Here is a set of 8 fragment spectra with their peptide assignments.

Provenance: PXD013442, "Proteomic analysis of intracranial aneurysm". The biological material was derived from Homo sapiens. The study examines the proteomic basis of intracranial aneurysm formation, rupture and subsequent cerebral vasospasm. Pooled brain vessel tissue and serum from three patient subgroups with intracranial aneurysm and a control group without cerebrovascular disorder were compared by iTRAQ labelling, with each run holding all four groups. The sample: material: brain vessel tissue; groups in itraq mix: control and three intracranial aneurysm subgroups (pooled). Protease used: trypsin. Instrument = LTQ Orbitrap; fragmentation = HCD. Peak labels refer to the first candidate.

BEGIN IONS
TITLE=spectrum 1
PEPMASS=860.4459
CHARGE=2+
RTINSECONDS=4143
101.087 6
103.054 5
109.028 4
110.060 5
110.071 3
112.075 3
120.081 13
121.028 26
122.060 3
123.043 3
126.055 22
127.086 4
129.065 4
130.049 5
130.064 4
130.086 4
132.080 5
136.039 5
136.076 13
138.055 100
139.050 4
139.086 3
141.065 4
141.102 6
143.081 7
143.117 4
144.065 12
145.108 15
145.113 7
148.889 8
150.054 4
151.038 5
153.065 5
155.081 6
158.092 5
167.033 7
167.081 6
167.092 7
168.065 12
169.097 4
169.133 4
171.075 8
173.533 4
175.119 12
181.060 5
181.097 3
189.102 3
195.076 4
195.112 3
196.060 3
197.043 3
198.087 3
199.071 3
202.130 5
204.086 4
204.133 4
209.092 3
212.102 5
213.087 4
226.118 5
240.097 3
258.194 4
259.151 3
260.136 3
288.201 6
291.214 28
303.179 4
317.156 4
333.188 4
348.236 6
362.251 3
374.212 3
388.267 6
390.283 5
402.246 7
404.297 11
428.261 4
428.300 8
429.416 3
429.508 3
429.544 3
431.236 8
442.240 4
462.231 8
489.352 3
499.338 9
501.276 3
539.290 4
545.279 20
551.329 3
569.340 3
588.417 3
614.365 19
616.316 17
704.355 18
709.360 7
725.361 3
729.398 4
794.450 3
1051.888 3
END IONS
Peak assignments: b5 614.365 | y6 704.355 | cleaved tag 145.108 | y1 175.119 | b4 499.338 | b3 428.300 | y4 462.231 | y1-NH3 158.092 | y3 333.188 | b1 258.194
Leading candidate: [iTRAQ4plex]-ILGADTSVDLEETGR - very likely, 90%
Precursor mass error: -2.1 ppm
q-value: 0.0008

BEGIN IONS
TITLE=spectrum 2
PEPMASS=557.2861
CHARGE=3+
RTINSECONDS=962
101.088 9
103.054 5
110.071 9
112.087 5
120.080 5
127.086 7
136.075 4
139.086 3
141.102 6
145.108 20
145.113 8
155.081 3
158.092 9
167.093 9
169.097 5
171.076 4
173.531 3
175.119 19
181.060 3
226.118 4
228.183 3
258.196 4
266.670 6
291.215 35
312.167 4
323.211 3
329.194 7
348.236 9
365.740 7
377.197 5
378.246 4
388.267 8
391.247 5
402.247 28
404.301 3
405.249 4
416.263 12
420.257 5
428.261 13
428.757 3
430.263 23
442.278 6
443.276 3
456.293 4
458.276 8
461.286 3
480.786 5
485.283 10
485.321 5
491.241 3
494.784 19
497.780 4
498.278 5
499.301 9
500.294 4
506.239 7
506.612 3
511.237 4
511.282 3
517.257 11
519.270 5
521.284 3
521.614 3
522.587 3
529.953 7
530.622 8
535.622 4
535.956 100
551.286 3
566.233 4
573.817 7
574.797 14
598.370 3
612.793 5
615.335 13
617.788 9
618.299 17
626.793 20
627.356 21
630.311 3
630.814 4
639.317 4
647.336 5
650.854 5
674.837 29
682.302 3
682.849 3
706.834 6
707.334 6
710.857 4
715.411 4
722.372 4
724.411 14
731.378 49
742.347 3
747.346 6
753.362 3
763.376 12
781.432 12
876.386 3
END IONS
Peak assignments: parent-CH4SO^3+ 535.956 | y11-CH4SO^2+ 674.837 | b5^2+ 430.263 | cleaved tag 145.108 | y1 175.119 | b6^2+ 494.784 | y5-CH4SO 517.257 | y1-NH3 158.092 | b3 458.276 | b8^2+ 573.817 | b4^2+ 365.740 | y7-CH4SO 747.346 | y11^2+ 13C 707.334 | y11^2+ 706.834 | y3 377.197 | imm. R-NH3 112.087 | b9^2+ 647.336 | b1 258.196 | y6 682.302 | parent-H2O^3+ 551.286 | b10^2+ 682.849 | y8-CH4SO 876.386
Leading candidate: [iTRAQ4plex]-LAEK[iTRAQ4plex]EETGM[Oxidation]AMR - very likely, 90%
Precursor mass error: -3.2 ppm
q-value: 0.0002

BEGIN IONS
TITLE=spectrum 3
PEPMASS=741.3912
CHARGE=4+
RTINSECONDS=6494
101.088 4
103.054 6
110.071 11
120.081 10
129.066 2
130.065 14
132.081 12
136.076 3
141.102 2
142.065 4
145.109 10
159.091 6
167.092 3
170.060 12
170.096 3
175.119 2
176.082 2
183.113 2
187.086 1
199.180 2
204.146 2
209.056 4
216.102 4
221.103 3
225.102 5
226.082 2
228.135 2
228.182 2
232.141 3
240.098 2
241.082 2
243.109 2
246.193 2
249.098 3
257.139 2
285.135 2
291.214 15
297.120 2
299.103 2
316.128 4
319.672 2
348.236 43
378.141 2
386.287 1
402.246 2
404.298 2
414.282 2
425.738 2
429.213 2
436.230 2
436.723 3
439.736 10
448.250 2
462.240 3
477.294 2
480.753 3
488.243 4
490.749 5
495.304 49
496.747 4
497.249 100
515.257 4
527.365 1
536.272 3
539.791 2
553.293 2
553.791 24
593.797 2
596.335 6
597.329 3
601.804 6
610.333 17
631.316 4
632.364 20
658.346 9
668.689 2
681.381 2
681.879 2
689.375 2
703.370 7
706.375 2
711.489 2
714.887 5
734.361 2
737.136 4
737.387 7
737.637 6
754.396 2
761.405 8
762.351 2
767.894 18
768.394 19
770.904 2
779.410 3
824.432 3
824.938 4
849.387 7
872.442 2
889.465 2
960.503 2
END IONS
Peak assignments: b7^2+ 497.249 | y3 495.304 | y2 348.236 | b8^2+ 553.791 | y4 632.364 | b11^2+ 13C 768.394 | b11^2+ 767.894 | b9^2+ 610.333 | y1 291.214 | imm. H 110.071 | imm. F 120.081 | b6^2+ 439.736 | cleaved tag 145.109 | y10^2+ 658.346 | y5 761.405 | b10^2+ 703.370 | parent-NH3^4+ 13C 737.387 | imm. W 159.091 | parent-NH3^4+ 13C2 737.637 | y9^2+ 601.804 | y11^2+ 714.887 | b7-H2O^2+ 488.243 | b12^2+ 13C 824.938 | int WE 316.128 | parent-NH3^4+ 737.136 | b1 232.141 | y7^2+ 480.753 | y12^2+ 779.410 | y6-NH3^2+ 436.723 | y8-NH3^2+ 536.272 | b12^2+ 824.432 | int HF 285.135 | int LN 228.135 | y13^2+ 872.442 | y3-H2O 477.294 | y6 889.465 | y7 960.503 | int IWE 429.213 | int NQ 243.109 | y6-H2O^2+ 436.230 | y11-NH3^2+ 706.375 | int K[iTRAQ4plex]E 402.246 | a1 204.146 | int HF-CO 257.139
Leading candidate: [iTRAQ4plex]-SMGGK[iTRAQ4plex]EDLIWELLNQAQEHFGK[iTRAQ4plex] - near certain, 99%
Precursor mass error: -0.9 ppm
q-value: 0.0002

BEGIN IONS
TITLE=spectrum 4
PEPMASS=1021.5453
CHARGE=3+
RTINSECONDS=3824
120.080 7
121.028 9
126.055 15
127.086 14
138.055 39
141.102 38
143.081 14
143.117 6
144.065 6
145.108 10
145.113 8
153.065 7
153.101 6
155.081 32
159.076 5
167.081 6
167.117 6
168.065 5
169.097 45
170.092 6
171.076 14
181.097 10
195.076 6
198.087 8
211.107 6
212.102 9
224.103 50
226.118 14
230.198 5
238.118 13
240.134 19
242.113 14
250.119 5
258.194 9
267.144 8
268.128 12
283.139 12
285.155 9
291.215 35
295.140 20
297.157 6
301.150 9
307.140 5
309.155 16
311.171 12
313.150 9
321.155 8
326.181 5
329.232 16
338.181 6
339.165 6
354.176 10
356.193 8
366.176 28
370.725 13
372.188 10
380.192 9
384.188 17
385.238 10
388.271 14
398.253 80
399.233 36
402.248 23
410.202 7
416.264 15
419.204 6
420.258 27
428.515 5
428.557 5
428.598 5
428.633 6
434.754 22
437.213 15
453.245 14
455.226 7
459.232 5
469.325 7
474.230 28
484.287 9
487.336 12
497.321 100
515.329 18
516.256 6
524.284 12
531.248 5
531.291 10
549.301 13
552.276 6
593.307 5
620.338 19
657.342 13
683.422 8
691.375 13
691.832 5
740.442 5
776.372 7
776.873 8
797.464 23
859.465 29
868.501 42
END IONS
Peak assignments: b4-H2O 497.321 | b3-H2O 398.253 | int PGS-H2O 224.103 | b9 868.501 | y1 291.215 | y7 859.465 | y2 420.258 | b8 797.464 | y2-H2O 402.248 | y4 620.338 | int AAP 240.134 | b4 515.329 | int PGSAA 384.188 | b2 329.232 | b3 416.264 | int PGS 242.113 | a3 388.271 | int PAGGAV 453.245 | int PAG 226.118 | y3 549.301 | y5 691.375 | y13^2+ 657.342 | a4 487.336 | int AAPA 311.171 | int PAGG 283.139 | int PAGGA 354.176 | cleaved tag 145.108 | y3-H2O 531.291 | int APGS 313.150 | int GGAV 285.155 | b1 258.194 | b6 683.422 | int PAAGSA 455.226 | int AAPG 297.157 | b7 740.442 | a1 230.198
Leading candidate: [iTRAQ4plex]-LASVPAGGAVAVSAAPGSAAPAAGSAPAAAEEK[iTRAQ4plex] - very likely, 90%
Precursor mass error: -4.8 ppm
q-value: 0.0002

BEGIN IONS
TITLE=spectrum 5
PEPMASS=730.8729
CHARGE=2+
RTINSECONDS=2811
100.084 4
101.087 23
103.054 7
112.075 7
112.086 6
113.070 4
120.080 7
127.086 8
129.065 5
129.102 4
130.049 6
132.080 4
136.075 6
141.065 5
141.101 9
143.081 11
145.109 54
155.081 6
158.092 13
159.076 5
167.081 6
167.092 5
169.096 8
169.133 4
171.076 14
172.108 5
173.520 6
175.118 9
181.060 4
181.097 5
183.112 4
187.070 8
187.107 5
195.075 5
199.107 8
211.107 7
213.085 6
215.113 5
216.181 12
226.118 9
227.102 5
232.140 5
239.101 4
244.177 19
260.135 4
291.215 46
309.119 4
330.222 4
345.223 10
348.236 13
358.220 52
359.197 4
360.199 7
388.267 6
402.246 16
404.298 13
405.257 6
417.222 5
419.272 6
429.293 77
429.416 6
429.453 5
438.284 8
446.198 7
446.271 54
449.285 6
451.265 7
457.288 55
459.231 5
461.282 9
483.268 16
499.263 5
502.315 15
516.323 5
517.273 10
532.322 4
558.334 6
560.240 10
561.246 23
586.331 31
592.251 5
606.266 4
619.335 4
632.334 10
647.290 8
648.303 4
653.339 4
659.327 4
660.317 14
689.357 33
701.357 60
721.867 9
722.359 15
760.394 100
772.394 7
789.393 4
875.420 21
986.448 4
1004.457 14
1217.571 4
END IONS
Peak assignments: y8 760.394 | a3 429.293 | b5 701.357 | b3 457.288 | cleaved tag 145.109 | y4 446.271 | b2 358.220 | y7 689.357 | b4 586.331 | y9 875.420 | b1 244.177 | parent-NH3^2+ 722.359 | y10 1004.457 | y1-NH3 158.092 | a1 216.181 | y3 345.223 | y6 632.334 | parent-H2O^2+ 721.867 | y1 175.118 | int DA 187.070 | b6 772.394 | imm. R-NH3 112.086 | a4 558.334 | y2 232.140 | int DA-CO 159.076 | y2-NH3 215.113 | int AG 129.065 | y10-H2O 986.448 | y12 1217.571 | a2 330.222
Leading candidate: [iTRAQ4plex]-VNVEDAGGETLGR - near certain, 99%
Precursor mass error: -5.2 ppm
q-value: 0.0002

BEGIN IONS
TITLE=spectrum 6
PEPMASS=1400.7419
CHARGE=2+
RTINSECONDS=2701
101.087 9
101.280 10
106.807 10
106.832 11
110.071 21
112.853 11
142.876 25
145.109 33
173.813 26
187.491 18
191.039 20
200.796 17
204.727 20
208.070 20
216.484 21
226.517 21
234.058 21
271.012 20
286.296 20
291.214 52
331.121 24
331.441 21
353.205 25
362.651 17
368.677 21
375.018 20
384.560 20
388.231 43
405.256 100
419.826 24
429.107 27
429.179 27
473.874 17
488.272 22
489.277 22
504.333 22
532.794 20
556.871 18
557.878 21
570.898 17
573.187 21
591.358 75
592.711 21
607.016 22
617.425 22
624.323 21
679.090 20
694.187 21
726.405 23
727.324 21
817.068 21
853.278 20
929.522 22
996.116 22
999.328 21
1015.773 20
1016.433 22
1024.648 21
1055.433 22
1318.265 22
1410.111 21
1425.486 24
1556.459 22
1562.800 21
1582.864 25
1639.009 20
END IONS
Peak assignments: y2 405.256 | y4 591.358 | y1 291.214 | y2-NH3 388.231 | cleaved tag 145.109 | b2 353.205 | a3 488.272 | imm. H 110.071
Leading candidate: [iTRAQ4plex]-AHYGGFTVQNEANK[iTRAQ4plex]YQISVNK[iTRAQ4plex] - very likely, 90%
Precursor mass error: +0.8 ppm
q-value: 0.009

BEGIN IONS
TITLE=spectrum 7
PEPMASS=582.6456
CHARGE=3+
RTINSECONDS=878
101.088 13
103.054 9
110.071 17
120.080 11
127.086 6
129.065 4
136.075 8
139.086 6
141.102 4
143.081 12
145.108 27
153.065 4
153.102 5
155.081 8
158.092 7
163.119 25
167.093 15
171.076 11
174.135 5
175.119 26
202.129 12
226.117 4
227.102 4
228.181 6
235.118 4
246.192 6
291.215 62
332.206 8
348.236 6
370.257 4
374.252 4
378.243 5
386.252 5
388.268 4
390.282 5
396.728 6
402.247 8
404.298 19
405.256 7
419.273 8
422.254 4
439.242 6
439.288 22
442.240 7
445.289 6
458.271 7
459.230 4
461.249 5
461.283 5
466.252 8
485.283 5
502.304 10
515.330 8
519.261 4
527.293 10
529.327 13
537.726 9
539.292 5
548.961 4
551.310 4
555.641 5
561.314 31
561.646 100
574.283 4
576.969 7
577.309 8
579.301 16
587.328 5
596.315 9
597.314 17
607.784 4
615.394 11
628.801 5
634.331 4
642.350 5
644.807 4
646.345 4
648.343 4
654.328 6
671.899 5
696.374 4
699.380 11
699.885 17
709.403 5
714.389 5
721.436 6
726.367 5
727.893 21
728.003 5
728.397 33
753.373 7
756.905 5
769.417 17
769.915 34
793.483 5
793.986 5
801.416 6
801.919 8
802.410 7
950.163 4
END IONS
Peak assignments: y1 291.215 | y14^2+ 13C 728.397 | parent-CH4SO^3+ 561.314 | cleaved tag 145.108 | y14^2+ 727.893 | y2 404.298 | y13^2+ 13C 699.885 | y4 615.394 | y13^2+ 699.380 | parent-NH3^3+ 576.969 | b4-CH4SO 439.242 | y5^2+ 386.252 | y12-NH3^2+ 642.350 | y9^2+ 551.310 | b5 574.283
Leading candidate: [iTRAQ4plex]-M[Oxidation]GPGAASGGERPNLK[iTRAQ4plex] - very likely, 90%
Precursor mass error: +0.9 ppm
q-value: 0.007

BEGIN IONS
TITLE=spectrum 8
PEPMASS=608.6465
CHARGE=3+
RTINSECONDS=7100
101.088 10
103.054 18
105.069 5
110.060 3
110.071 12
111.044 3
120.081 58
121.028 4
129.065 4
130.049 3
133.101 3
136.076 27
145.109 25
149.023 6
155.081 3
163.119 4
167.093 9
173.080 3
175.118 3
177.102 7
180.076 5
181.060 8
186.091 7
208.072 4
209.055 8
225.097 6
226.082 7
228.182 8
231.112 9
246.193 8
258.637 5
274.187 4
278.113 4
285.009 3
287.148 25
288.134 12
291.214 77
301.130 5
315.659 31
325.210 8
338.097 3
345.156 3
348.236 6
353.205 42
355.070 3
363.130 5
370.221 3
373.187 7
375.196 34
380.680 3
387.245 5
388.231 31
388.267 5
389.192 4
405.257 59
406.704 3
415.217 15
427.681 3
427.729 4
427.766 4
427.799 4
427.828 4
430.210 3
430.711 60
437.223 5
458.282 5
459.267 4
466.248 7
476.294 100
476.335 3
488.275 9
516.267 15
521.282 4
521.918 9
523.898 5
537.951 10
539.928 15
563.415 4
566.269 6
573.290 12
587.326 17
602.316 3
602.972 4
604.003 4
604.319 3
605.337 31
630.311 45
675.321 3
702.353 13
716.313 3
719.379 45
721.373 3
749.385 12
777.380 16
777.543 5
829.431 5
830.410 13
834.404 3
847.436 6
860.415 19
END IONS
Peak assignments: y3 476.294 | y1 291.214 | b7-H2O^2+ 430.711 | y2 405.257 | imm. F 120.081 | b5 630.311 | y5 719.379 | b2 353.205 | y4 605.337 | b5^2+ 315.659 | y2-NH3 388.231 | imm. Y 136.076 | cleaved tag 145.109 | b4^2+ 287.148 | b7-H2O 860.415 | y4-H2O 587.326 | b6 777.380 | b3 516.267 | y6-H2O^2+ 415.217 | y6-NH3 830.410 | y5-NH3 702.353 | b4 573.290 | imm. H 110.071 | a6 749.385 | a3 488.275 | a2 325.210 | y6 847.436 | b3^2+ 258.637 | y6-H2O 829.431 | y2-H2O 387.245 | int HY 301.130 | y3-H2O 458.282 | int YGG 278.113 | y3-NH3 459.267 | b6^2+ 389.192 | parent-NH3^3+ 602.972 | y1-NH3 274.187 | a5 602.316
Leading candidate: [iTRAQ4plex]-AHYGGFTVQNEANK[iTRAQ4plex] - near certain, 99%
Precursor mass error: -1.6 ppm
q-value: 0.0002